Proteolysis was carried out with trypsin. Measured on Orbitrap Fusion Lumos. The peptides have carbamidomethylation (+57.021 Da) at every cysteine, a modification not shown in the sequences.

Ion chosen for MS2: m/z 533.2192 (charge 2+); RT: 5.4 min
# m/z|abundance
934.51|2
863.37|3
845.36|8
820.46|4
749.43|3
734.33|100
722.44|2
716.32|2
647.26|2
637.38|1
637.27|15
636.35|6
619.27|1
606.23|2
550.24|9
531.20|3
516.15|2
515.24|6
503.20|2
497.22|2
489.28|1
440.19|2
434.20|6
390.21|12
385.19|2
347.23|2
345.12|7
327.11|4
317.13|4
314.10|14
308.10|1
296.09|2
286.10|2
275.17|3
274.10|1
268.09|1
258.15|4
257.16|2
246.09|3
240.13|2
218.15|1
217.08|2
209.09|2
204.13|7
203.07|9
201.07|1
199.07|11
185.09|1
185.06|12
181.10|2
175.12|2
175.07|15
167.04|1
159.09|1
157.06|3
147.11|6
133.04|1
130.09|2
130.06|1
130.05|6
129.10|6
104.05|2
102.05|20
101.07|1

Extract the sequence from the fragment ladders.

Since the precursor at m/z 533.2192 has charge 2+, its neutral mass is 1064.424 Da.

Beginning at water plus a proton (19.018), read the y ions from the C-terminus:
y1 147.11: +128.09 = K
y2 204.13: +57.02 = G
y3 390.21: +186.08 = W
y4 550.24: +160.03 = C(+57.02)
y5 637.27: +87.03 = S
y6 734.33: +97.06 = P
y7 863.37: +129.04 = E
From the last y ion to the whole peptide (MH+): 202.06 = a gap, perhaps A + M, or D + S

What the steps support is [202.06 Da]EPSCWGK; they leave the rest open.

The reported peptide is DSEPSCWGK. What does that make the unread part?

The gap of 202.06 is DS, calculated 202.059.
Its calculated mass is 1064.423 Da, and the precursor gives 1064.424.

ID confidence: confident, 99%
Labelled peaks: 734.33 is y6, 102.05 is imm. E, 637.27 is y5, 175.07 is a2, 314.10 is b3-H2O, 185.06 is b2-H2O, 390.21 is y3, 199.07 is internal SE-H2O, 550.24 is y4, 203.07 is b2, 845.36 is y7-H2O, 204.13 is y2, 345.12 is internal PSC, 147.11 is y1, 129.10 is y1-H2O, 327.11 is internal PSC-H2O, 863.37 is y7, 531.20 is internal PSCW, 716.32 is y6-H2O, 217.08 is internal SE, 130.09 is y1-NH3, 159.09 is imm. W, 619.27 is y5-H2O, 133.04 is imm. C(cam), 185.09 is internal PS